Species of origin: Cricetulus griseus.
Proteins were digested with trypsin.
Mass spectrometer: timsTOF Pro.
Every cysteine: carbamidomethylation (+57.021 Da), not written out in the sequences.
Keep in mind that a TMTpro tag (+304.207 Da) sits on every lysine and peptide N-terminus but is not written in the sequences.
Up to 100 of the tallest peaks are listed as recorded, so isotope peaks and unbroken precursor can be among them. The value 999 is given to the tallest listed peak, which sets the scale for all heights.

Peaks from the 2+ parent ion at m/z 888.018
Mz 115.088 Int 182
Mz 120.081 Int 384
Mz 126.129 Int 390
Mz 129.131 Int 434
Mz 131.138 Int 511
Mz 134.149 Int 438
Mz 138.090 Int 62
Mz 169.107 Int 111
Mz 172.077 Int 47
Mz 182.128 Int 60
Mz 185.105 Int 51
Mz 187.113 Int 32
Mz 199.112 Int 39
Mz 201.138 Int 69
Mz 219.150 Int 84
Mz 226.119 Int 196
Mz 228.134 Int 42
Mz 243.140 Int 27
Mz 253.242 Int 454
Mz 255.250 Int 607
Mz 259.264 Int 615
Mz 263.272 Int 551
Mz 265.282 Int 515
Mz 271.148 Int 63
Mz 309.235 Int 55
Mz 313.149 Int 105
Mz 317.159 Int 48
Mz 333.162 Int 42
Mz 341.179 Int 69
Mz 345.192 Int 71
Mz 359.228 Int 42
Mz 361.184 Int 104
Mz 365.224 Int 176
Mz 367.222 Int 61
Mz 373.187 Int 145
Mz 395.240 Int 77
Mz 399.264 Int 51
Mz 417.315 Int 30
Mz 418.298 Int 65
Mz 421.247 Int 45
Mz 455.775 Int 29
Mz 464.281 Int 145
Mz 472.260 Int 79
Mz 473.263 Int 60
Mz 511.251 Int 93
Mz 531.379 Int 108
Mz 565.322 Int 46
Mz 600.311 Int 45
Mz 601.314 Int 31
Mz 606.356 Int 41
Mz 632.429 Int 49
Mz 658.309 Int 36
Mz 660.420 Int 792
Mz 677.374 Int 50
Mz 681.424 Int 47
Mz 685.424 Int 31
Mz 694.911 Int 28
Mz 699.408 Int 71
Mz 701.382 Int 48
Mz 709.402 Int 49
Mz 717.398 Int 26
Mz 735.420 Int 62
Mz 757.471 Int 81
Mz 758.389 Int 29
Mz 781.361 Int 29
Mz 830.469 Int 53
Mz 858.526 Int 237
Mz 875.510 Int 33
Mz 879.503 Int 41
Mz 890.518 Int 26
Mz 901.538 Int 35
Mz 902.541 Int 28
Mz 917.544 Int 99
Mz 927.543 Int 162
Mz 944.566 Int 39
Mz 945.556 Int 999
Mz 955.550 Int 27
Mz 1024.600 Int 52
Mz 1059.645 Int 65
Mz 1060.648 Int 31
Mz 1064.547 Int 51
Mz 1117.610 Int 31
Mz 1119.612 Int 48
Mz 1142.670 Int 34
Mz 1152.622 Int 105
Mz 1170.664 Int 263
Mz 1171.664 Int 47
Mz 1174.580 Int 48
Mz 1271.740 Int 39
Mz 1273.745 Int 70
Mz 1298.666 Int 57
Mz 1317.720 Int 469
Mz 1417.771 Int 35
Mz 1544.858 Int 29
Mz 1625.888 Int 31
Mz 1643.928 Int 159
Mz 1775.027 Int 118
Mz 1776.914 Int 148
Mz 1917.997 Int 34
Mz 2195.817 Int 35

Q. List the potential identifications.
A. LIEPTSPQFVQVL
How sure: 99%

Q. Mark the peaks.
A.
imm(F)	120.08
reporter ion	126.13
reporter ion	129.13
reporter ion	131.14
reporter ion	134.15
internal-SPQ	313.15
y3	359.23
internal-PQF	373.19
b1	418.30
internal-PTSPQ	511.25
b2	531.38
internal-PQFVQ	600.31
internal-PQFVQ iso1	601.31
a3	632.43
b3	660.42
b4	757.47
y7	830.47
b5	858.53
prec-NH3^2	879.50
b6-H2O	927.54
b6	945.56
b7-H2O	1024.60
a8	1142.67
b8	1170.66
b8 iso1	1171.66
b9	1317.72
b11	1544.86
b12-H2O	1625.89
b12	1643.93
prec	1775.03